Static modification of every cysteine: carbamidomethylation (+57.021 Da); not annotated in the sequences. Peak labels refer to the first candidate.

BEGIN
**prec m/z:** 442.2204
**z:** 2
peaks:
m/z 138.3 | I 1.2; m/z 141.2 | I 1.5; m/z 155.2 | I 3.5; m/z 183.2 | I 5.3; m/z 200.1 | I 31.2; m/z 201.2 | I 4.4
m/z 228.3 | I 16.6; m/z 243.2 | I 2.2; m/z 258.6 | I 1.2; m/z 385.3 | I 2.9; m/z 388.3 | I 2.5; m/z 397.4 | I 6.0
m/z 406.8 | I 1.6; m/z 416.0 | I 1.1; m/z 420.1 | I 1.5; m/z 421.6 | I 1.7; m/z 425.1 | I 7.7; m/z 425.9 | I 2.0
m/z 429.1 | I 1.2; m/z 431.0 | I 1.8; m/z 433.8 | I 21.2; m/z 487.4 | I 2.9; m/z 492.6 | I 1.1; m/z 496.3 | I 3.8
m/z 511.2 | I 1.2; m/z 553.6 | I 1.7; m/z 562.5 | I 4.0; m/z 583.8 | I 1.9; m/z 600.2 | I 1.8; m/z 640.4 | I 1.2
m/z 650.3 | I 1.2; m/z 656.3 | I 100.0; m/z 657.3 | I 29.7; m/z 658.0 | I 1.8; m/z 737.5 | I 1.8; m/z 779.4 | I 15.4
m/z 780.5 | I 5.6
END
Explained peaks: 656.3 y5, 200.1 a2, 657.3 y5+i, 228.3 b2, 397.4 y3, 496.3 y4, 487.4 b4, 385.3 y6²⁺, 388.3 b3, 737.5 b6
Matches:
1) NICVYSK (high)
Formula: C38H62N10O12S
Calculated mass: 882.4269 Da
Backbone bonds with an ion: 5 of 6
Neutral mass: 882.426 Da
Residues whose order the peaks leave open: Y5-S6

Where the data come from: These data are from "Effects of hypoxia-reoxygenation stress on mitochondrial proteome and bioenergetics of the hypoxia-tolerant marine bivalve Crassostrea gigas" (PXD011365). The sample analysed here came from Magallana gigas. Recorded for this sample: material: gill mitochondria; extract: phosphoprotein-enriched mitochondrial proteins. The digestion used trypsin. Expect fragment mass errors of up to 0.5 m/z.